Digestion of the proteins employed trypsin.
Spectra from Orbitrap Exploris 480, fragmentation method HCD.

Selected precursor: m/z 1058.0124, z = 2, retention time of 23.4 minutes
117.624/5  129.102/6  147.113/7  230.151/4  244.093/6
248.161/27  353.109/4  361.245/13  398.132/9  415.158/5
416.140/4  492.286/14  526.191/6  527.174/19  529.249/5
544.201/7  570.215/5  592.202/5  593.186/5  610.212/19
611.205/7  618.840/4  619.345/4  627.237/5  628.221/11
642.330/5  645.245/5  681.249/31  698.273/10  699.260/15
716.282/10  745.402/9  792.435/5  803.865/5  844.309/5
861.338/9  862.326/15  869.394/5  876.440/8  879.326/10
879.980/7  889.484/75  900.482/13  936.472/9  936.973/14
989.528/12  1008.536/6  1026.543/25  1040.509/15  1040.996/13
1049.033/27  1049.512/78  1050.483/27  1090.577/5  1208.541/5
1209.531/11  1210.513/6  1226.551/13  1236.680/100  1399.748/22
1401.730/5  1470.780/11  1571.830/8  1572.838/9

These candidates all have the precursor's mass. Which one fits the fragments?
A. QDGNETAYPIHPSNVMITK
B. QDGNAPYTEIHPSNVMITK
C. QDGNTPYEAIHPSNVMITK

A
Matched ions (b and y): 19 for A, 11 for B and 11 for C.

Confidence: 99%
Assigned peaks: 129.102 y1-H2O; 147.113 y1; 230.151 y2-H2O; 244.093 b2; 248.161 y2; 361.245 y3; 398.132 b4-NH3; 415.158 b4; 416.140 int DGNE; 492.286 y4; 526.191 b5-H2O; 527.174 b5-NH3; 529.249 int PSNVM; 544.201 b5; 618.840 y11^2+; 619.345 y11^2+ isotope; 627.237 b6-H2O; 628.221 b6-NH3; 642.330 int PSNVMI; 645.245 b6; 698.273 b7-H2O; 699.260 b7-NH3; 716.282 b7; 792.435 y7; 803.865 b15-NH3^2+; 861.338 b8-H2O; 862.326 b8-NH3; 889.484 y8; 936.472 y17^2+; 936.973 y17^2+ isotope; 1008.536 y9-H2O; 1026.543 y9; 1208.541 b11-H2O; 1209.531 b11-NH3; 1226.551 b11; 1236.680 y11; 1399.748 y12; 1470.780 y13; 1571.830 y14; 1572.838 y14 isotope